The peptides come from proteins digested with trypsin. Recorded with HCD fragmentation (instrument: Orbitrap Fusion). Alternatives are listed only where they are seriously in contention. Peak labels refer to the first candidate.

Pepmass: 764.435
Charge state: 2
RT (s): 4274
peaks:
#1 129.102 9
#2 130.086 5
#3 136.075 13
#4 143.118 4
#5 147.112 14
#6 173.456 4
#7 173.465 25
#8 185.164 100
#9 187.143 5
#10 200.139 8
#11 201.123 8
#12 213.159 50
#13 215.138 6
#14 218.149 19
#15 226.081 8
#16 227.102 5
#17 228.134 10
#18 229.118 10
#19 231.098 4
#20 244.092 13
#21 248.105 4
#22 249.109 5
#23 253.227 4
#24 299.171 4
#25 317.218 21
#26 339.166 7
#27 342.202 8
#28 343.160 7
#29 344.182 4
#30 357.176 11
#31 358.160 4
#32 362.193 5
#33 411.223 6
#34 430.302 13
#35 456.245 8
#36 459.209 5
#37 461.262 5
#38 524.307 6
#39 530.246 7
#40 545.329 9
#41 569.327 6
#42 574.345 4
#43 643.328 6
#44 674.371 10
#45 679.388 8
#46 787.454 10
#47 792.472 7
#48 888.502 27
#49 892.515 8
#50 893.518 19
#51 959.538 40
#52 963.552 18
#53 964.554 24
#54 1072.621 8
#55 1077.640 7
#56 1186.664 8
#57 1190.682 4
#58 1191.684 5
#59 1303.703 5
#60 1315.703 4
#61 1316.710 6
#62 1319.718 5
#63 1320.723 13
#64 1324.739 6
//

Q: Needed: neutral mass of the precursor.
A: (m/z − 1.00728) × 2 = 1526.855 Da.

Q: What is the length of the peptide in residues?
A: 14 residues in total.

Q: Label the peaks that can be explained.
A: 147.11 -> y1, 218.15 -> y2, 317.22 -> y3, 430.30 -> y4, 545.33 -> y5, 674.37 -> y6, 787.45 -> y7, 888.50 -> y8, 959.54 -> y9, 1072.62 -> y10, 1186.66 -> y11, 1315.70 -> y12, 213.16 -> b2, 342.20 -> b3, 456.25 -> b4, 569.33 -> b5, 129.10 -> y1-H2O, 130.09 -> y1-NH3, 200.14 -> y2-H2O, 201.12 -> y2-NH3, 185.16 -> a2, 187.14 -> TL-CO internal, 215.14 -> TL internal, 226.08 -> EN-H2O internal, 228.13 -> NL internal, 229.12 -> VE internal, 244.09 -> EN internal, 299.17 -> NLA internal, 339.17 -> ENL-H2O internal, 343.16 -> VEN internal, 344.18 -> TLE internal, 357.18 -> ENL internal, 358.16 -> LED internal, 459.21 -> TLED internal, 1316.71 -> y12 13C

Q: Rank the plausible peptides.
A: LVENLATLEDIVAK (99%)